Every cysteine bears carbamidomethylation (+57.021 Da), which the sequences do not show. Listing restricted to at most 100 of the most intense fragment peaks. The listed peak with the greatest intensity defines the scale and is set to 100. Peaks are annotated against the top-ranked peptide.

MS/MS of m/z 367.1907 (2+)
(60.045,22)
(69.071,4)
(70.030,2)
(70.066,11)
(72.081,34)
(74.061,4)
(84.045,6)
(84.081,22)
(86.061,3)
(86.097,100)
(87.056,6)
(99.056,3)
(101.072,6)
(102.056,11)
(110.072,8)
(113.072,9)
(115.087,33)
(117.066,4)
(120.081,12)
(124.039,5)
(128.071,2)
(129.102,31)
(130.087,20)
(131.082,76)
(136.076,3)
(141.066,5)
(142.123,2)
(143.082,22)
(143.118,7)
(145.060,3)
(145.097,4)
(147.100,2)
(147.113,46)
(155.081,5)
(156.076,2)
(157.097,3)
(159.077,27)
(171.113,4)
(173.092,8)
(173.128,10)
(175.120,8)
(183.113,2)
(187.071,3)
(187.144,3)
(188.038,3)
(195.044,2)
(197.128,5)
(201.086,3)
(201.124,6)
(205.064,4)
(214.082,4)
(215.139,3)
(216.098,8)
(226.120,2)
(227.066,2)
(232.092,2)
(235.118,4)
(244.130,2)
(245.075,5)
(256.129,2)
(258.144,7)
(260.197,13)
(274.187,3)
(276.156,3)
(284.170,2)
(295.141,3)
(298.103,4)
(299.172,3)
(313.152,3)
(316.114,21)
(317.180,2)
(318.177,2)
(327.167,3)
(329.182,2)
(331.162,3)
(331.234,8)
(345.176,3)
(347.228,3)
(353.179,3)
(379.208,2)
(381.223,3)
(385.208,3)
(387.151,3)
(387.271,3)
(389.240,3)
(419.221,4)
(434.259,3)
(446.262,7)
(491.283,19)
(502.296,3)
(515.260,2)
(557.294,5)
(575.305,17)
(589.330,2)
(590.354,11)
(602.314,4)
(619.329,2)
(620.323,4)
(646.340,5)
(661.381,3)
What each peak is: {"a1": 60.05, "Imm-E-H2O": 84.05, "Imm-K-NH3": 84.08, "Imm-L/I": 86.10, "Imm-E": 102.06, "y1-H2O": 129.10, "y1-NH3": 130.09, "a2": 131.08, "b2-H2O": 141.07, "y1": 147.11, "b2": 159.08, "int(AE-CO)": 173.09, "int(DA)": 187.07, "int(AE)": 201.09, "int(ED-H2O)": 227.07, "int(ED)": 245.08, "y2": 260.20, "int(AED-H2O)": 298.10, "int(AED)": 316.11, "y3": 331.23, "int(AEDA)": 387.15, "y4": 446.26, "y5-H2O": 557.29, "y5": 575.31, "y6": 646.34}
Assignment: SAEDALK
Match confidence: 0.98
Elemental formula: C30H52N8O13; Precursor error: +2.0 ppm; Share of listed intensity explained: 54%; Bonds covered: 6 of 6; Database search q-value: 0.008

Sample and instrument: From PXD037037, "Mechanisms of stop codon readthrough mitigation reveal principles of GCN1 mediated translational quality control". The study covers Caenorhabditis elegans and Homo sapiens. The protease used was trypsin. Acquired on Q Exactive HF with HCD.